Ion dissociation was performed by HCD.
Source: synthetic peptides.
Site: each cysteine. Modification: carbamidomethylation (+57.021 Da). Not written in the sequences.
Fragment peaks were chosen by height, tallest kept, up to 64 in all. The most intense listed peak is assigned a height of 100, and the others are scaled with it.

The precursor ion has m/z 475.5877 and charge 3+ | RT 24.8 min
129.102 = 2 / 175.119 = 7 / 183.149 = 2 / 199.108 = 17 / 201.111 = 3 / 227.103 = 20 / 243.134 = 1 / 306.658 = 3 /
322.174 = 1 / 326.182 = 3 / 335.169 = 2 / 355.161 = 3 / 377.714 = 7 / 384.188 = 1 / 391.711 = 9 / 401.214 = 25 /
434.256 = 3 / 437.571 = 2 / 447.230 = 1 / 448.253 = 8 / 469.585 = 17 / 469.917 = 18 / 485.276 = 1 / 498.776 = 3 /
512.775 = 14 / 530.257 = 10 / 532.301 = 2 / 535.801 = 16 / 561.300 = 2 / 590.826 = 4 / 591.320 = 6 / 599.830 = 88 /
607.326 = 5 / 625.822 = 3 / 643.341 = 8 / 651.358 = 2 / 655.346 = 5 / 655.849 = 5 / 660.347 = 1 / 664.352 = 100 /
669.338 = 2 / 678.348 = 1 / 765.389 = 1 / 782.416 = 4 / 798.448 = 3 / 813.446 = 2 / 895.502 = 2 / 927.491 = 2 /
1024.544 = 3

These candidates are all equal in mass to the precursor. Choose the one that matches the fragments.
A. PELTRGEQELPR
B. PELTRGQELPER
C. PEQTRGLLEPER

Candidate C.

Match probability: 99%
Assigned peaks: 175.119 y1 +R, 401.214 y3 +PE, 201.111 y3++, 530.257 y4 +E, 643.341 y5 +L, 322.174 y5++, 813.446 y7 +GL, 485.276 y8++ +R, 535.801 y9++ +T, 599.830 y10++ +Q, 664.352 y11++ +E, 227.103 b2 +PE, 355.161 b3 +Q, 306.658 b5++ +TR, 335.169 b6++ +G, 782.416 b7 +L, 391.711 b7++, 895.502 b8 +L, 448.253 b8++, 1024.544 b9 +E, 512.775 b9++, 561.300 b10++ +P, 625.822 b11++ +E, 384.188 y3-NH3, 590.826 y10-H2O++, 591.320 y10-NH3++, 655.346 y11-H2O++, 765.389 b7-NH3, 199.108 a2, 469.585 parent-H2O+++, 469.917 parent-NH3+++, 243.134 LE internal, 655.849 y11-H2O++ isotope